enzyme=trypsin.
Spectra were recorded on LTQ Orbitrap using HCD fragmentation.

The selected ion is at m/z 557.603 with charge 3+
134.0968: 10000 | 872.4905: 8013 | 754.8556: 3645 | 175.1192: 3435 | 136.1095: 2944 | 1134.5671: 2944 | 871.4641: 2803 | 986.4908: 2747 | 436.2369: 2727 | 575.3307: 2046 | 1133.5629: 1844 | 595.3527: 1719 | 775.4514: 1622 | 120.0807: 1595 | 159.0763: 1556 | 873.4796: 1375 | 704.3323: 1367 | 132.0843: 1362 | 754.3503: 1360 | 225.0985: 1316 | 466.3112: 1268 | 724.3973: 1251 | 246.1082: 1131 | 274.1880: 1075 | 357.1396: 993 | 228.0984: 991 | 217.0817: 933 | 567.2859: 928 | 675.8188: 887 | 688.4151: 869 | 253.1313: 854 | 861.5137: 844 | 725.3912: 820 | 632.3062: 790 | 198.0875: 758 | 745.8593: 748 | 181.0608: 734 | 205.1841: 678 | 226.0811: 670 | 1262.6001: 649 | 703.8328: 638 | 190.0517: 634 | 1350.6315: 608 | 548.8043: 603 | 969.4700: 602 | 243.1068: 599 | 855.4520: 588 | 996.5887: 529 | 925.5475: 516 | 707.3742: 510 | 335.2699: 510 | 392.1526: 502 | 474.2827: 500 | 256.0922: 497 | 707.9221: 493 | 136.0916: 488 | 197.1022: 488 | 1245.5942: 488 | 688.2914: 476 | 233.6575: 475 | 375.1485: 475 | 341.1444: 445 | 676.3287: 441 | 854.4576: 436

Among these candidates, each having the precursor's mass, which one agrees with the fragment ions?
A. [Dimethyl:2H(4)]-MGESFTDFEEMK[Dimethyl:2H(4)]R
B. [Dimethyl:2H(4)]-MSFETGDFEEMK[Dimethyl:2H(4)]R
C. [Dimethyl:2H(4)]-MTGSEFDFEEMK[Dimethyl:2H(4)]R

Answer: C
Matching the b and y ions to the spectrum gives 10 for A, 10 for B and 14 for C.

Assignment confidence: good
Peak annotations:
- 175.1192: y1
- 335.2699: y2
- 466.3112: y3
- 233.6575: y3++
- 595.3527: y4
- 724.3973: y5
- 871.4641: y6
- 436.2369: y6++
- 986.4908: y7
- 1133.5629: y8
- 567.2859: y8++
- 1262.6001: y9
- 703.8328: y11++
- 754.3503: y12++
- 707.3742: y5-NH3
- 969.4700: y7-NH3
- 136.1095: a1
- 228.0984: internal-TGS-H2O
- 246.1082: internal-TGS
- 375.1485: internal-TGSE
- 120.0807: imm(F)